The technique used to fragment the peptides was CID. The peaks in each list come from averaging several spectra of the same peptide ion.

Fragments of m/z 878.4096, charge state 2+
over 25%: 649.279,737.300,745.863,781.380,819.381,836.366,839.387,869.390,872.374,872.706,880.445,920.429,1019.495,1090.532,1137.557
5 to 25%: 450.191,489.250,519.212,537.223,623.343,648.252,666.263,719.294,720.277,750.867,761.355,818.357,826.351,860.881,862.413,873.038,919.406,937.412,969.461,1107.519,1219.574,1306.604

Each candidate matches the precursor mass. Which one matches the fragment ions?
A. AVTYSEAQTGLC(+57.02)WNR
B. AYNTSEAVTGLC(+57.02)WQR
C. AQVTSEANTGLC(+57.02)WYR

The peptide is AYNTSEAVTGLC(+57.02)WQR (B).

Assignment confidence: confident, 99%
Fragment annotation:
y7+ 920.429
y6+ 819.381
y8+ 1019.495
b8+ 836.366
y4+ 649.279
y9+ 1090.532
b7+ 737.300
prec-H2O++ 869.390
y13++ 761.355
b6-H2O+ 648.252
b9+ 937.412
b7-NH3+ 720.277
b4+ 450.191
b6+ 666.263
y10+ 1219.574
b7-H2O+ 719.294
y3+ 489.250
y11+ 1306.604
b8-H2O+ 818.357
b5-H2O+ 519.212
b9-H2O+ 919.406
b5+ 537.223
b11+ 1107.519